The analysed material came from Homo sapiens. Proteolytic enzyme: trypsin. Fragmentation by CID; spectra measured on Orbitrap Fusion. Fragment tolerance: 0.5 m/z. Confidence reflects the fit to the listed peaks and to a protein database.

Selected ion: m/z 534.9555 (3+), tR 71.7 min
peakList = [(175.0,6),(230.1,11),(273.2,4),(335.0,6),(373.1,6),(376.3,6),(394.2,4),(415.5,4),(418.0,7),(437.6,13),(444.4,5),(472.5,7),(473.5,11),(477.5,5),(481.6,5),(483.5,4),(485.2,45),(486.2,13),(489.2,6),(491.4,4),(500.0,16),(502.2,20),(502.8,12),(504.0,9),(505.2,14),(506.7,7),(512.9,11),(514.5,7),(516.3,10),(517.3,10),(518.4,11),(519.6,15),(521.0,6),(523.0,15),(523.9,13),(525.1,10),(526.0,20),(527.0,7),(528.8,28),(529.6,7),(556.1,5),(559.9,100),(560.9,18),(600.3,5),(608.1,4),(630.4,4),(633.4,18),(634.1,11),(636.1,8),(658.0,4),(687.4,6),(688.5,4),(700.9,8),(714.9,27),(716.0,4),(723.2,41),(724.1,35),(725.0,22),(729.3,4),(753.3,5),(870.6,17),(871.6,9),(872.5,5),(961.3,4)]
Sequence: [+229.1629]-ASK[+229.1629]EEDFYR [0.99]
Formula: C66[13C]8H113N15[15N]2O22
Error: -0.5 ppm
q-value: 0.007
Protein match: Sterile alpha motif domain-containing protein 9 (SAMD9, Q5K651)
Location: 677-685
Stretches of unproven order: A1-E4
Fragment ions: 175.0 -> y1, 485.2 -> y3, 600.3 -> y4, 729.3 -> y5, 437.6 -> b4(2+), 502.2 -> b5(2+), 559.9 -> b6(2+), 633.4 -> b7(2+), 714.9 -> b8(2+), 273.2 -> a1, 486.2 -> y3 iso1